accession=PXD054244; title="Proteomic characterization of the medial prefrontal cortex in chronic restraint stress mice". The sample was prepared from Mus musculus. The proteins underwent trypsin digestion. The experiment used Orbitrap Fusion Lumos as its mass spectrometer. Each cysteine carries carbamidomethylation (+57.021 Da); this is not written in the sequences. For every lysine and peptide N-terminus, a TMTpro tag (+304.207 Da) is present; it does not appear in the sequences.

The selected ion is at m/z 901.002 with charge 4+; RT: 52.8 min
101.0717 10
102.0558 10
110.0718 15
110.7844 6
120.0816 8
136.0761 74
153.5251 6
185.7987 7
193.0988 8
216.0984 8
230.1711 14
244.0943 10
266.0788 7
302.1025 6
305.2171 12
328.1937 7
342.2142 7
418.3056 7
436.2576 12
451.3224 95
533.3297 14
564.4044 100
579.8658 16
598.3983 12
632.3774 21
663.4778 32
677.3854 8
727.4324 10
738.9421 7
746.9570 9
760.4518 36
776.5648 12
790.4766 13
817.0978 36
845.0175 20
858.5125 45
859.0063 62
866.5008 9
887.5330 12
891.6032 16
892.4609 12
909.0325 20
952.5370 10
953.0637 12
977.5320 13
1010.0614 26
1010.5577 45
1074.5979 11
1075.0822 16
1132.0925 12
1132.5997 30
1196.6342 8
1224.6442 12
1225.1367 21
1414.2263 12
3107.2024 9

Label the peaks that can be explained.
101.0717 -> immonium Q, 102.0558 -> immonium E, 136.0761 -> immonium Y, 216.0984 -> internal-DQ-CO, 244.0943 -> internal-DQ, 305.2171 -> intact tag, 418.3056 -> b1, 451.3224 -> y1, 533.3297 -> b2, 564.4044 -> y2, 579.8658 -> b8++, 663.4778 -> y3, 677.3854 -> b4, 727.4324 -> y10++, 760.4518 -> b11++, 776.5648 -> y4, 790.4766 -> b5, 858.5125 -> b13++, 859.0063 -> b13++ isotope, 891.6032 -> y5, 909.0325 -> b14++, 952.5370 -> b15++, 1010.0614 -> b16++, 1010.5577 -> b16++ isotope, 1074.5979 -> b17++, 1132.0925 -> b18++, 1132.5997 -> b18++ isotope, 1224.6442 -> b20++, 1225.1367 -> b20++ isotope

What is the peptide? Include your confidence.
IDGSLVIRPYTPVTSDEDQGYVDLVIK - 0.99

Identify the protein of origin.
NADH-cytochrome b5 reductase 1 (Cyb5r1, Q9DB73), residues 89 to 115.